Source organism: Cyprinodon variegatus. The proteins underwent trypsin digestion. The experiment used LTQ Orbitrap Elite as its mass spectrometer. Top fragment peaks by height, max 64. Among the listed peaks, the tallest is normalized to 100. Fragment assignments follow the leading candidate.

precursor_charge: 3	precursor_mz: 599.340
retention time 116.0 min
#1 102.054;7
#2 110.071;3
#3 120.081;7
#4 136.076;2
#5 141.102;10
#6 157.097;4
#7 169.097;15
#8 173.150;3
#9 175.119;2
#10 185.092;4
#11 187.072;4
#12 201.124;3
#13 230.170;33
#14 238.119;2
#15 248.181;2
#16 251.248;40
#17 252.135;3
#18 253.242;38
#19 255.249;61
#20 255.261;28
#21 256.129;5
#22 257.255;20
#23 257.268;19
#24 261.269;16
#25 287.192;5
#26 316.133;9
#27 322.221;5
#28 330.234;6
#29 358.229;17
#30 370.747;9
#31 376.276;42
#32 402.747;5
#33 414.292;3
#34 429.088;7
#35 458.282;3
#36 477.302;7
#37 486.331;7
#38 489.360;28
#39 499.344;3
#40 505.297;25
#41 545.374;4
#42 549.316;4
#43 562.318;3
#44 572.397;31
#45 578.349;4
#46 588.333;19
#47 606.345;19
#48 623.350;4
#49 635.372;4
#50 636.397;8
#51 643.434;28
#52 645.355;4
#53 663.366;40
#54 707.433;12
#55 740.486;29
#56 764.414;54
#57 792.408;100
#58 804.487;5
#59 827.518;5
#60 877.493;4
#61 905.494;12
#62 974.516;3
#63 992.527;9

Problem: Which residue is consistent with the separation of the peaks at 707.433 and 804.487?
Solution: The gap is 97.054, which matches proline (P), residue mass 97.053.

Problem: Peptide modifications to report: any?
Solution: Yes; a TMT 6/10/11-plex tag on the N-terminus, oxidation on M11 and a TMT 6/10/11-plex tag on K13.

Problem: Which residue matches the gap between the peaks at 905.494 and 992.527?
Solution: The gap equals 87.033 and corresponds to serine (S), which has a residue mass of 87.032.

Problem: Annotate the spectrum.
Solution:
y1	376.276
y2	489.360
y3	636.397
y4	707.433
y5	804.487
y5 2+	402.747
b1	287.192
b2	358.229
b3	505.297
b4	606.345
b5	663.366
b6	792.408
b7	905.494
b8	992.527
y3-CH4SO	572.397
y4-CH4SO	643.434
y5-CH4SO	740.486
y5-CH4SO 2+	370.747
y6-CH4SO	827.518
b4-H2O	588.333
b5-H2O	645.355
b8-H2O	974.516
a2	330.234
a3	477.302
a4	578.349
a5	635.372
a6	764.414
a7	877.493
int. PA-CO	141.102
int. SP-CO	157.097
int. PA	169.097
int. SP	185.092
int. GE	187.072
int. IS	201.124
int. SPA-H2O	238.119
int. SPA	256.129
int. PAM[Oxidation]	316.133
E immonium	102.054
F immonium	120.081
intact tag	230.170

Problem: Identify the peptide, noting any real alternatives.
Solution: [TMT6plex]-GAFTGEISPAM[Oxidation]IK[TMT6plex] - very high